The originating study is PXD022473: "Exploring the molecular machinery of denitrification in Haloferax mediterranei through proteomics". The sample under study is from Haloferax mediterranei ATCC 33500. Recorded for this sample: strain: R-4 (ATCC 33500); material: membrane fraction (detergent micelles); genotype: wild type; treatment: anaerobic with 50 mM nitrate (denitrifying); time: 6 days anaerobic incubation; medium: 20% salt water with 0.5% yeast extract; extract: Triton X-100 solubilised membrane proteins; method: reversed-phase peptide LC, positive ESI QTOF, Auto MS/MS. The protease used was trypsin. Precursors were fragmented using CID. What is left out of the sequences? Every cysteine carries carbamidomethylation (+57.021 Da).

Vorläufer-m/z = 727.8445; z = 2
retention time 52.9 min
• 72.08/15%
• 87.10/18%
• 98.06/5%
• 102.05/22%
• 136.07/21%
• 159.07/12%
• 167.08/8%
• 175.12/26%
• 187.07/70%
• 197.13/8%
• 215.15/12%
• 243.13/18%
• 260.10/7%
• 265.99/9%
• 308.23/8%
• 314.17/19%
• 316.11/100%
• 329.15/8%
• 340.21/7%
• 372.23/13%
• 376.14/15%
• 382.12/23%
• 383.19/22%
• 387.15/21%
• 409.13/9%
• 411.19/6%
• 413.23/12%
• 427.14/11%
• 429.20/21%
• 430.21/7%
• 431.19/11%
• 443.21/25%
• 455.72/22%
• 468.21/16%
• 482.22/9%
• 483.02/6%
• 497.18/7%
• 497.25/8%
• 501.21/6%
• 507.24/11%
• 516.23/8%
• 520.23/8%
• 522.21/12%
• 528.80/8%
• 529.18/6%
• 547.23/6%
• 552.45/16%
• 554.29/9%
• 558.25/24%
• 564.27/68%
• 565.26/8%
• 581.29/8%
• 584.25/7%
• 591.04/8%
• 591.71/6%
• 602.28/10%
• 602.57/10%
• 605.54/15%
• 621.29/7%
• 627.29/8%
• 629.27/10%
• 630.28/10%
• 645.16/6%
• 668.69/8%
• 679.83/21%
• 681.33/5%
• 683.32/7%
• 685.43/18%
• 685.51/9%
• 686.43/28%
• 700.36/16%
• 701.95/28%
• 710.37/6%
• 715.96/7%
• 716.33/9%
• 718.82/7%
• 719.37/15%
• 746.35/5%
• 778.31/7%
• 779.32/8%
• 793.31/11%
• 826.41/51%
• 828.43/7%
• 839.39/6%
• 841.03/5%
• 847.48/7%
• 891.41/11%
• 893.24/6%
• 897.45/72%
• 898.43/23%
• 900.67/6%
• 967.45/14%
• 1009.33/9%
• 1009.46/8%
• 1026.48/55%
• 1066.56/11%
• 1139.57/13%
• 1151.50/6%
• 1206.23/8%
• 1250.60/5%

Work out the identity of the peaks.
72.08 = imm V, 102.05 = imm E, 136.07 = imm Y, 159.07 = a2, 175.12 = y1, 187.07 = b2, 314.17 = internal IEA, 316.11 = b3, 411.19 = b4-H2O, 429.20 = b4, 443.21 = internal EIEA, 564.27 = y4, 629.27 = b6, 826.41 = y6, 891.41 = b8, 897.45 = y7, 1009.46 = y8-NH3, 1026.48 = y8, 1139.57 = y9, 1151.50 = b10, 1250.60 = y10-H2O

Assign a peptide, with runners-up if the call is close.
{"GEEIEAVYPYER": 0.99}

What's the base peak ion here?
The signal at m/z 316.11 corresponds to b3, namely the first 3 residues (GEE), charge 1+.

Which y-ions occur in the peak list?
y1, y4, y6, y7, y8 and y9.